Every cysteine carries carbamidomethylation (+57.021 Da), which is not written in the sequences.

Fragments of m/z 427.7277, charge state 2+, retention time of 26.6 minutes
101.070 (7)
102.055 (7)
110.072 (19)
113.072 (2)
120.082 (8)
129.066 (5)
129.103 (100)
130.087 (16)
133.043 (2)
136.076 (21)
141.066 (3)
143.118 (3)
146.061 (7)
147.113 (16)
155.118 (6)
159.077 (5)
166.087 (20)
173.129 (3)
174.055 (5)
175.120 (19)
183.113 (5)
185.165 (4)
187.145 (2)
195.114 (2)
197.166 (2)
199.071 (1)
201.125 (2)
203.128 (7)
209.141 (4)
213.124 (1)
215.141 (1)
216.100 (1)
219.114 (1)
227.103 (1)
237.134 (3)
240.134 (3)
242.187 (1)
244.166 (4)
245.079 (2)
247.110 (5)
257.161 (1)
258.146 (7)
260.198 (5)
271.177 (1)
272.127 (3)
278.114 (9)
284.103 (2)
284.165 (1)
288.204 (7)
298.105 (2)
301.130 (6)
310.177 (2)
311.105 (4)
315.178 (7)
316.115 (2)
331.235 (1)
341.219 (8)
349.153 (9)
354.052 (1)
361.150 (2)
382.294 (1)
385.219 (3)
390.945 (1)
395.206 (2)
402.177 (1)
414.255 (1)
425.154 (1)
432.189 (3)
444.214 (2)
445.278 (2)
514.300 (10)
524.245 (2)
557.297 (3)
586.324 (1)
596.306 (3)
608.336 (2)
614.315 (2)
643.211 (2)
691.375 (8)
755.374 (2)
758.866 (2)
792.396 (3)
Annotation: y1 at 147.113; y2 at 260.198; y3 at 331.235; y4 at 445.278; y5 at 608.336; y6 at 755.374; b2 at 247.110; y1-H2O at 129.103; y1-NH3 at 130.087; y2-H2O at 242.187; y6-CH4SO at 691.375; b2-CH4SO at 183.113; a2 at 219.114; imm(Y) at 136.076
Best hit: VM(ox)YNALK
Posterior probability: 0.99
Chemical formula: C38H63N9O11S | Theoretical neutral mass: 853.4368 Da | Explained intensity: 40% | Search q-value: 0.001 | Source protein: Histidine--tRNA ligase (hisS, A0AA87NP12) | Protein positions: 154-160

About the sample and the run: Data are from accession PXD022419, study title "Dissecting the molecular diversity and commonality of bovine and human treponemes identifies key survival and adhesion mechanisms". The sample: organism: Treponema sp. T19; material: cell pellet. Enzyme used for proteolysis: trypsin. MS instrument: Q Exactive.